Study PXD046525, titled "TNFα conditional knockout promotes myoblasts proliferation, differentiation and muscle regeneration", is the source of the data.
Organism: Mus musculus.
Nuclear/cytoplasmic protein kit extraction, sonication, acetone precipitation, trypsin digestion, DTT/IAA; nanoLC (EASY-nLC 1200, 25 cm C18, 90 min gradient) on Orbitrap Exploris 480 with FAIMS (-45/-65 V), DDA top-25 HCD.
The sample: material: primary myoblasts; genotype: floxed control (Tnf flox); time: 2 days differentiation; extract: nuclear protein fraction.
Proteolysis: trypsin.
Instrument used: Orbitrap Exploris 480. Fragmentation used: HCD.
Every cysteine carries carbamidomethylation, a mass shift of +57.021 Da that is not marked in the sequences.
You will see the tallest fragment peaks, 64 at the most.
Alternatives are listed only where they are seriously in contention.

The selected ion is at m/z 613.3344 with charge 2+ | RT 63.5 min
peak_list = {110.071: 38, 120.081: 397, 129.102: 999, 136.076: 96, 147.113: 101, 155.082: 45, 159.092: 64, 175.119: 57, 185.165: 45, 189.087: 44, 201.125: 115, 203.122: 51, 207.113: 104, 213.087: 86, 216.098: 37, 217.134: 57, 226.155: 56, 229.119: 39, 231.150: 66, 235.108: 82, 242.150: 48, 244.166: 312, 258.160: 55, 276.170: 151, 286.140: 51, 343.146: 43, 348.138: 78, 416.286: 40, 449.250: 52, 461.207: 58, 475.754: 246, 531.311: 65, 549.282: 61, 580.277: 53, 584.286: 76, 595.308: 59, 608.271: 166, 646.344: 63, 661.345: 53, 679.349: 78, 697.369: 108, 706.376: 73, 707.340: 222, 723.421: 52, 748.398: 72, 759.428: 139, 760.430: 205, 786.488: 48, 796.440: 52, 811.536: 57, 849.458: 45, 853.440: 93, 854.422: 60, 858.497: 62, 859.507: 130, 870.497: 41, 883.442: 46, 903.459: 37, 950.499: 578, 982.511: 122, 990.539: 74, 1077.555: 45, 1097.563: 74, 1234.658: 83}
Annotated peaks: 147.113 = y1+ +K, 244.166 = y2+ +P, 706.376 = y6+, 853.440 = y7+ +F, 950.499 = y8+ +P, 475.754 = y8++, 1097.563 = y9+ +F, 549.282 = y9++, 276.170 = b2+ +KF, 883.442 = b7+, 982.511 = b8+ +V, 129.102 = y1-H2O+, 226.155 = y2-H2O+, 258.160 = b2-H2O+, 608.271 = int PFSEF, 707.340 = int PFSEFV, 120.081 = immonium F
First choice: KFPFSEFVPK
Confidence in the match: 99%
Modified residues: none; Formula: C62H88N12O14; Monoisotopic mass: 1224.6543 Da; Mass error: -0.0 ppm; From protein: Exocyst complex component 6B (Exoc6b, A6H5Z3); Position in protein: 486-495; Precursor neutral mass: 1224.654 Da